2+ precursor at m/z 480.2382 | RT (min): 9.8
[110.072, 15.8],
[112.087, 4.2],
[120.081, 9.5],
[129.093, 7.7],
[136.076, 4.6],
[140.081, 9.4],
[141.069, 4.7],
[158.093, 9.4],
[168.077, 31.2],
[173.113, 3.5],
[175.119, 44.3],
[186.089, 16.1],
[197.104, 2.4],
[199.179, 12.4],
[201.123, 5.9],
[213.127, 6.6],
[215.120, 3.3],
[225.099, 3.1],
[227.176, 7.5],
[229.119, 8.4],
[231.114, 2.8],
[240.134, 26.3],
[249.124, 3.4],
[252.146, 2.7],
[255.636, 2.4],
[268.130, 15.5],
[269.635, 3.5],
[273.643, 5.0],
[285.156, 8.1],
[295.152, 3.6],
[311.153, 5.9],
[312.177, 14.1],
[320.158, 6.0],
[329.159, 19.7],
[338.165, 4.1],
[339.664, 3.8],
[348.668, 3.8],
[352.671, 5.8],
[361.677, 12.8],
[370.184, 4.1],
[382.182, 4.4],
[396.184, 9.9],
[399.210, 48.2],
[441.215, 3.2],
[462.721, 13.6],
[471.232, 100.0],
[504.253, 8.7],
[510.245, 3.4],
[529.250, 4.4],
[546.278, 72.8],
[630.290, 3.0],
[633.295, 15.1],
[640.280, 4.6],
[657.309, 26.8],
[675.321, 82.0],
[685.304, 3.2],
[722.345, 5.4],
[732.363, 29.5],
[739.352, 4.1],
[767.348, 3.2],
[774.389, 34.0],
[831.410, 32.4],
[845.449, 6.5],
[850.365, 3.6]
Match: QGVEFSHR
Chance of being right: 99%
Formula: C41H62N14O13
Calculated mass: 958.4621 Da
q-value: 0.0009
Protein match: Apolipoprotein B-100 (APOB, P04114)
Protein positions: 1860-1867
Cleavage: one end was not made by the enzyme
Residues the ladder does not order: none
Marked peaks:
[110.072, 15.8] (imm(H)),
[112.087, 4.2] (imm(R-17)),
[120.081, 9.5] (imm(F)),
[129.093, 7.7] (unknown),
[136.076, 4.6] (unknown),
[140.081, 9.4] (unknown),
[141.069, 4.7] (unknown),
[158.093, 9.4] (a2),
[168.077, 31.2] (b2-18),
[173.113, 3.5] (unknown),
[175.119, 44.3] (y1),
[186.089, 16.1] (b2),
[197.104, 2.4] (SH-28 internal),
[199.179, 12.4] (unknown),
[201.123, 5.9] (VE-28 internal),
[213.127, 6.6] (unknown),
[215.120, 3.3] (unknown),
[225.099, 3.1] (SH internal),
[227.176, 7.5] (unknown),
[229.119, 8.4] (VE internal),
[231.114, 2.8] (unknown),
[240.134, 26.3] (unknown),
[249.124, 3.4] (unknown),
[252.146, 2.7] (unknown),
[255.636, 2.4] (unknown),
[268.130, 15.5] (b3-17),
[269.635, 3.5] (unknown),
[273.643, 5.0] (y4(2+)),
[285.156, 8.1] (b3),
[295.152, 3.6] (y2-17),
[311.153, 5.9] (unknown),
[312.177, 14.1] (y2),
[320.158, 6.0] (unknown),
[329.159, 19.7] (y5-18(2+)),
[338.165, 4.1] (y5(2+)),
[339.664, 3.8] (unknown),
[348.668, 3.8] (unknown),
[352.671, 5.8] (unknown),
[361.677, 12.8] (unknown),
[370.184, 4.1] (unknown),
[382.182, 4.4] (y3-17),
[396.184, 9.9] (b4-18),
[399.210, 48.2] (y3),
[441.215, 3.2] (unknown),
[462.721, 13.6] (unknown),
[471.232, 100.0] (prec-18(2+)),
[504.253, 8.7] (unknown),
[510.245, 3.4] (unknown),
[529.250, 4.4] (y4-17),
[546.278, 72.8] (y4),
[630.290, 3.0] (b6-18),
[633.295, 15.1] (unknown),
[640.280, 4.6] (unknown),
[657.309, 26.8] (y5-18),
[675.321, 82.0] (y5),
[685.304, 3.2] (unknown),
[722.345, 5.4] (unknown),
[732.363, 29.5] (unknown),
[739.352, 4.1] (unknown),
[767.348, 3.2] (b7-18),
[774.389, 34.0] (y6),
[831.410, 32.4] (y7),
[845.449, 6.5] (unknown),
[850.365, 3.6] (unknown)

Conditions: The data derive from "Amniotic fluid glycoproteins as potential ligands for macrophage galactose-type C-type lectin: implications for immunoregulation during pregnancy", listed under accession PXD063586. The sample derives from Homo sapiens. Sample details: material: amniotic fluid. The proteins underwent trypsin digestion. Measured on Orbitrap Exploris 480.